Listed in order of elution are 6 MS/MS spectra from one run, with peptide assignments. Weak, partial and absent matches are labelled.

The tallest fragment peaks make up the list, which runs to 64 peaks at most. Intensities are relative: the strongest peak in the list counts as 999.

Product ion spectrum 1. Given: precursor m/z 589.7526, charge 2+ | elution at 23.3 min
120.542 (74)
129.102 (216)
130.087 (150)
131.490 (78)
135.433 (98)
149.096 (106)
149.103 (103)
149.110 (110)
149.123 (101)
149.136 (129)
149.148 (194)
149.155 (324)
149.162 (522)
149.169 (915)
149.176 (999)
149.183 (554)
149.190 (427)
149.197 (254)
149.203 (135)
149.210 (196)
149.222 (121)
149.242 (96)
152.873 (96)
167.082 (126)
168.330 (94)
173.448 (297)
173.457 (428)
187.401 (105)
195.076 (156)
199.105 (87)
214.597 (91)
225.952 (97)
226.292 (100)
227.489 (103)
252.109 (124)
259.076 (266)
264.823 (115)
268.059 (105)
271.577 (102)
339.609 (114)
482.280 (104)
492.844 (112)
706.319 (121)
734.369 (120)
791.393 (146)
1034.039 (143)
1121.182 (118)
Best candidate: (-17.03)-QM(+15.99)EGADEGSKK (90%)
Fragment ions:
129.102 → y1-H2O
130.087 → y1-NH3
195.076 → b2-CH4SO
259.076 → b2
734.369 → y7
791.393 → y8

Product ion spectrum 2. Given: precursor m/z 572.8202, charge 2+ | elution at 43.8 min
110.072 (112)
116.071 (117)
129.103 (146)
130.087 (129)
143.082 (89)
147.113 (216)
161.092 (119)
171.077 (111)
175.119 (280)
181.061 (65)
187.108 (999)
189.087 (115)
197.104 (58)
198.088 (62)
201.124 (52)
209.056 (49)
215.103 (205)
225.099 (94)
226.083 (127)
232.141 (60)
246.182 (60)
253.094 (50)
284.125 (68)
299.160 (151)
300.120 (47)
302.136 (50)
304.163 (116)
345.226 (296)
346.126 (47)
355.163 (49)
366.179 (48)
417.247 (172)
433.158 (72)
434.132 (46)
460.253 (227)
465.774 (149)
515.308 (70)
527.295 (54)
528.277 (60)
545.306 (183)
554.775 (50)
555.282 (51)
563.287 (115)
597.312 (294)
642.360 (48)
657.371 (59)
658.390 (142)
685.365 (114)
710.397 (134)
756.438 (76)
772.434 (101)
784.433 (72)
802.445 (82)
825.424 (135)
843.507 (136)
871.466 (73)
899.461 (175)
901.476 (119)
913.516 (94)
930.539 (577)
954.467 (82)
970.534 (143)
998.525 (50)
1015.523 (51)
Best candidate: DVSAIREQVK (99%)
Fragment ions:
129.103 → y1-H2O
130.087 → y1-NH3
147.113 → y1
187.108 → a2
215.103 → b2
246.182 → y2
284.125 → b3-H2O
302.136 → b3
355.163 → b4-H2O
465.774 → y8²⁺
515.308 → y9²⁺
527.295 → int(IREQ)
642.360 → b6
843.507 → y7
871.466 → a8
899.461 → b8
913.516 → y8-NH3
930.539 → y8
970.534 → a9
998.525 → b9

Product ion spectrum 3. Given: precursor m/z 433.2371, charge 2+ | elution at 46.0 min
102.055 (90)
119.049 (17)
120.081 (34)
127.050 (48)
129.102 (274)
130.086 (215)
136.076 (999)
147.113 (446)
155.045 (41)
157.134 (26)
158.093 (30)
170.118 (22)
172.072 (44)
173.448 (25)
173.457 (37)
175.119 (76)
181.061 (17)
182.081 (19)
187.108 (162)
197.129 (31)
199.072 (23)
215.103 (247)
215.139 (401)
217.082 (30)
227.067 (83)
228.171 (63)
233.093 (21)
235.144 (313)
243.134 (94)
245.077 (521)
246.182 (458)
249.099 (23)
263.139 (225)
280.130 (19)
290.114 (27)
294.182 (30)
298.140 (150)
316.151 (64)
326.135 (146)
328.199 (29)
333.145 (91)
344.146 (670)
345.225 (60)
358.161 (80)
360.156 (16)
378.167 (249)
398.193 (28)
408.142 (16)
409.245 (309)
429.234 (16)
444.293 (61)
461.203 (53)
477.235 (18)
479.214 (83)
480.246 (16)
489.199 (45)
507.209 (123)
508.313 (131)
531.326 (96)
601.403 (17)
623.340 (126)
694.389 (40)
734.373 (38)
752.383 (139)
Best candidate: IEDVYVK (99%)
Fragment ions:
102.055 → immonium E
129.102 → y1-H2O
130.086 → y1-NH3
136.076 → immonium Y
147.113 → y1
187.108 → int(DV-CO)
215.103 → int(DV)
215.139 → a2
217.082 → int(ED-CO)
227.067 → int(ED-H2O)
228.171 → y2-H2O
235.144 → int(VY-CO)
243.134 → b2
245.077 → int(ED)
246.182 → y2
263.139 → int(VY)
326.135 → int(EDV-H2O)
344.146 → int(EDV)
358.161 → b3
378.167 → int(DVY)
409.245 → y3
477.235 → int(DVYV)
507.209 → int(EDVY)
508.313 → y4
623.340 → y5
734.373 → y6-H2O
752.383 → y6
Probably co-isolated: GNYSVGLR (2+), giving b2 172.072, y1 175.119, y3 345.225, y4 444.293, y5 531.326, y6 694.389

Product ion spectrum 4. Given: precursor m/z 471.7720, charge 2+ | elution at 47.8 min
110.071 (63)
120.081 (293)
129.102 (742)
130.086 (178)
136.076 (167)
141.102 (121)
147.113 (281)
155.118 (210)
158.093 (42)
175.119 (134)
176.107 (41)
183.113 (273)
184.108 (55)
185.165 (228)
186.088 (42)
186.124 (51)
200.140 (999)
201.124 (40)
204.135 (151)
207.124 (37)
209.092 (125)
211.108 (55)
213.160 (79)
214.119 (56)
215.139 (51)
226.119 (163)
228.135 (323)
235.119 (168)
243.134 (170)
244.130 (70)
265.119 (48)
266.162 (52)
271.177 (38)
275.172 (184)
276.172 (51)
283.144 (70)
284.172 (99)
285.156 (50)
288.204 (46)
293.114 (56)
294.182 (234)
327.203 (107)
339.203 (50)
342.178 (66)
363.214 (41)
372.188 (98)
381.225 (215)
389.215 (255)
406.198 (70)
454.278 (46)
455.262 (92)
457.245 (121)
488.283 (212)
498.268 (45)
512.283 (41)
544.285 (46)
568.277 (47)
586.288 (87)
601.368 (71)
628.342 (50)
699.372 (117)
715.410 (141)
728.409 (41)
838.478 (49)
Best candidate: NINIVNAGK (99%)
Fragment ions:
129.102 → y1-H2O
130.086 → y1-NH3
147.113 → y1
186.124 → y2-H2O
200.140 → a2
204.135 → y2
211.108 → b2-NH3
228.135 → b2
275.172 → y3
285.156 → int(VNA)
327.203 → int(NIV)
342.178 → b3
372.188 → y4-NH3
389.215 → y4
455.262 → b4
488.283 → y5
601.368 → y6
715.410 → y7

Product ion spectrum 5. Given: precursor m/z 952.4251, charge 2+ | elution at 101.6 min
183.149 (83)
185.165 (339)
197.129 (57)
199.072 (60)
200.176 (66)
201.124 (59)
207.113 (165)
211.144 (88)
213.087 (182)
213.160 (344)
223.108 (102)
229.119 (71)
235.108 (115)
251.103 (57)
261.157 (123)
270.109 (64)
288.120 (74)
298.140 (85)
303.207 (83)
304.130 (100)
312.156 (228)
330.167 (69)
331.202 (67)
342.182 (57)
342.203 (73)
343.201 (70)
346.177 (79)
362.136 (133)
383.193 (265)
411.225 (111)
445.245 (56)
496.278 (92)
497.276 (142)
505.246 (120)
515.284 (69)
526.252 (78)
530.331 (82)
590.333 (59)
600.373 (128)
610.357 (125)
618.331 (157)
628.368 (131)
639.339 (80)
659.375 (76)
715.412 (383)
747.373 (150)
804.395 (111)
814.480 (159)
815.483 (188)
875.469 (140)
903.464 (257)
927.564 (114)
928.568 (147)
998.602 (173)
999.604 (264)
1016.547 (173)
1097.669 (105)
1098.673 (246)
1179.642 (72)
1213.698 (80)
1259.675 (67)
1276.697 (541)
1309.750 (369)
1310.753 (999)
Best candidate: SFSYFSMDNSVLTYDK (60%)
Fragment ions:
207.113 → a2
235.108 → b2
304.130 → b3-H2O
526.252 → y4
639.339 → y5
Probably co-isolated: LVESYPDVAIVPIVSSGR (2+), giving b2 213.160, b3 342.203, y7 715.412, y8 814.480, y9 927.564, y10 998.602, y11 1097.669, y13 1309.750

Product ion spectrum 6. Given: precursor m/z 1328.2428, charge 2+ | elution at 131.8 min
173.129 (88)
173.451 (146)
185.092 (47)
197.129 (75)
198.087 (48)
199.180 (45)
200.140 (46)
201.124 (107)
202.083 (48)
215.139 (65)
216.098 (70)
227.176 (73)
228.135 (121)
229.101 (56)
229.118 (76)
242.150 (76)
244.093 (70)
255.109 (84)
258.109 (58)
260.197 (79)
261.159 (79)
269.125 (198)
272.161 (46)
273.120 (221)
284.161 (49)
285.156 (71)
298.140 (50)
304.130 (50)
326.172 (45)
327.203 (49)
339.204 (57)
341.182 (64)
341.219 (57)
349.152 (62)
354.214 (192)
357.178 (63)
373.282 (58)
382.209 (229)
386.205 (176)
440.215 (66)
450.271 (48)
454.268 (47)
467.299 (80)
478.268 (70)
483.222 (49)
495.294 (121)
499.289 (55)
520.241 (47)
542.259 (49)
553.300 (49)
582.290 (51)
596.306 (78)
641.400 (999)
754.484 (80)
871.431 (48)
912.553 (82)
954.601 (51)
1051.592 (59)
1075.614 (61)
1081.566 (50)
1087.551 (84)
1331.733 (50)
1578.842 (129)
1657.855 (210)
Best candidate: GSQLINVAAGGTLYQDLSLIPGNILK (90%)
Fragment ions:
198.087 → int(GGT-H2O)
216.098 → int(GGT)
242.150 → int(VAA)
255.109 → b3-H2O
260.197 → y2
269.125 → int(PGN)
272.161 → int(GTL)
273.120 → b3
285.156 → int(NVA)
327.203 → int(INV)
341.219 → int(LIN)
357.178 → int(QDL)
373.282 → y3
382.209 → int(IPGN)
386.205 → b4
495.294 → int(PGNIL)
499.289 → b5
520.241 → int(LYQD)
596.306 → b6-NH3
641.400 → y6
754.484 → y7
954.601 → y9

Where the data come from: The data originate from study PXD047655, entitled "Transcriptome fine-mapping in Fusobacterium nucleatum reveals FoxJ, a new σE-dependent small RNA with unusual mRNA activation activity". The sample comes from Fusobacterium nucleatum subsp. nucleatum ATCC 23726. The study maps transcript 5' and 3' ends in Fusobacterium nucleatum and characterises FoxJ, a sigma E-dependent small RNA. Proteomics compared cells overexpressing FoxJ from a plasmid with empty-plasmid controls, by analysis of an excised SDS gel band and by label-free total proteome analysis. Sample details: strain: ATCC 23726; material: cells; genome: NZ_CP028109.1. The proteins were cleaved with trypsin. Precursors were fragmented using HCD; instrument: Orbitrap Fusion.